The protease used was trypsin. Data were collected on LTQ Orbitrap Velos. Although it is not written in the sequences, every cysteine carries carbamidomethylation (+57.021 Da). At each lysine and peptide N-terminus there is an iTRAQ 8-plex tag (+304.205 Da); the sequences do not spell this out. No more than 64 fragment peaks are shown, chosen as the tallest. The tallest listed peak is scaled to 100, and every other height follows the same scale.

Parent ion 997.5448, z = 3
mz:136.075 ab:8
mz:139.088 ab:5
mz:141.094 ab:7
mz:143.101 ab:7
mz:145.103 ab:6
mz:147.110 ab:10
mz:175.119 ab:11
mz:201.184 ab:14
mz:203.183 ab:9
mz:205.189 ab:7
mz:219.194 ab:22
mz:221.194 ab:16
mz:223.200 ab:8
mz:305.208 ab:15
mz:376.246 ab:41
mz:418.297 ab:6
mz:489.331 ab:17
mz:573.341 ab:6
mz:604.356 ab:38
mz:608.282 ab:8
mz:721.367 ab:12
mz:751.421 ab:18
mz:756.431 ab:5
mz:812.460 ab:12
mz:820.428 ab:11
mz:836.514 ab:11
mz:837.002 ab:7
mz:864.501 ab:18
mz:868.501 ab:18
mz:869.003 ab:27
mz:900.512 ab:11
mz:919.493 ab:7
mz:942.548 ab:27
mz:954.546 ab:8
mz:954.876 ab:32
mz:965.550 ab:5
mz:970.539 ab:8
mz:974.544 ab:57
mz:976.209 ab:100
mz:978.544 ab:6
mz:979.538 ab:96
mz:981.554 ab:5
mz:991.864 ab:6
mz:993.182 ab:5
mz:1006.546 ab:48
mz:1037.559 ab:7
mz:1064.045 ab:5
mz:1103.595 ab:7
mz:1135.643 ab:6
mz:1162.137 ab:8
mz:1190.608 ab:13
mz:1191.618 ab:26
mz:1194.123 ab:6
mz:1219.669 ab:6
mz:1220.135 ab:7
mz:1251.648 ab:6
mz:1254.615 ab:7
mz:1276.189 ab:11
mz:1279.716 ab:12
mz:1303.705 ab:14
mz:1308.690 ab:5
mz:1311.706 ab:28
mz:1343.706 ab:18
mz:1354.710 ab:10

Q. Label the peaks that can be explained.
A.
976.209 → precursor-CH4SO³⁺
979.538 → b(6)
974.544 → y(15)-CH4SO²⁺
1006.546 → y(15)²⁺
376.246 → b(1)
604.356 → b(3)
869.003 → b(10)²⁺
1191.618 → b(8)
864.501 → b(5)
751.421 → b(4)
868.501 → y(13)-CH4SO²⁺
489.331 → b(2)
1303.705 → y(12)-CH4SO
1190.608 → y(11)-CH4SO
721.367 → y(6)
812.460 → b(9)²⁺
900.512 → y(13)²⁺
820.428 → y(7)
175.119 → y(1)
836.514 → a(5)
1162.137 → y(18)-CH4SO²⁺
608.282 → y(5)
1254.615 → y(11)
919.493 → y(8)
1194.123 → y(18)²⁺
1135.643 → b(15)²⁺
1251.648 → y(19)²⁺
991.864 → precursor-NH3³⁺
1064.045 → y(16)²⁺
756.431 → y(7)-CH4SO

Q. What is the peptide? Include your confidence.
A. {"ALDFIDPDKLSM[+15.9949]TVVLTAM[+15.9949]NR": 0.99}

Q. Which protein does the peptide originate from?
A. Amine oxidase (PTTT1_LOCUS12272, A0A8J9X259), residues 263 to 283.

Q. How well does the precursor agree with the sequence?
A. Error +1.6 ppm vs. calculated m/z 997.5432.